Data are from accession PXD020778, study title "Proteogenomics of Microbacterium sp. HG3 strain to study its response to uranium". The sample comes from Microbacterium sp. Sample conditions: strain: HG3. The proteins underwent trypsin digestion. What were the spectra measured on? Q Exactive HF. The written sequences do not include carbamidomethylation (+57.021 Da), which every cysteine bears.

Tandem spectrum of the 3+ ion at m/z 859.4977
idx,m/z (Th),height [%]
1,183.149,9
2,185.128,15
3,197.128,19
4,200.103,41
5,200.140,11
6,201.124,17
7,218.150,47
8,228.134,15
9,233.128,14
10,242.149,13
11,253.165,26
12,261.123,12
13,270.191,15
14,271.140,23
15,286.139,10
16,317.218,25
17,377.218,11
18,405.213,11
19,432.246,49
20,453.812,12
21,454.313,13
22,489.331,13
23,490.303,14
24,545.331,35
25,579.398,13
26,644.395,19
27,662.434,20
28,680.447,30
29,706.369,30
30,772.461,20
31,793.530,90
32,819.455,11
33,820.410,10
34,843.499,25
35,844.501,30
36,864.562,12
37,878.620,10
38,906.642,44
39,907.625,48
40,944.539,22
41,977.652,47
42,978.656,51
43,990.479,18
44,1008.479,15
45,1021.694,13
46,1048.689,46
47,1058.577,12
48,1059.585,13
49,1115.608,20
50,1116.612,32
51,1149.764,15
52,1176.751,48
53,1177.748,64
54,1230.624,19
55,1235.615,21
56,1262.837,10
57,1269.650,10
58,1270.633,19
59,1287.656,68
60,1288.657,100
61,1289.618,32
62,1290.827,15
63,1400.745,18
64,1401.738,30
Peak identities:
218.15  y2 +AK
317.22  y3 +V
432.25  y4 +D
545.33  y5 +I
644.40  y6 +V
772.46  y7 +Q
843.50  y8 +A
944.54  y9 +T
1058.58  y10 +N
1115.61  y11 +G
1230.62  y12 +D
1287.66  y13 +G
1400.75  y14 +L
270.19  b2 +IR
579.40  b5 +PVL
680.45  b6 +T
793.53  b7 +L
453.81  b8(2+) +L
977.65  b9 +A
489.33  b9(2+)
1048.69  b10 +A
1176.75  b11 +Q
200.14  y2-H2O
201.12  y2-NH3
1269.65  y13-H2O
1270.63  y13-NH3
253.17  b2-NH3
662.43  b6-H2O
185.13  int. LA
197.13  int. PV
200.10  int. AQ
228.13  int. QV
242.15  int. QL
271.14  int. AAQ
286.14  int. LGD
454.31  b8(2+)+i
978.66  b9+i
1059.59  y10+i
1177.75  b11+i
1288.66  y13+i
1401.74  y14+i
Candidate: IRPVLTLLAAQLGDGNTAQVIDVAK
Posterior probability: 99%
Lower-ranked matches: none close
PTMs: none; Elemental formula: C114H198N32O35; Calculated monoisotopic mass: 2575.4697 Da; Mass error: +0.6 ppm; Explained intensity: 73%; Bonds covered: 20 of 24; Precursor neutral mass: 2575.471 Da; Residues the ladder does not order: I1-R2, P3-L5, A24-K25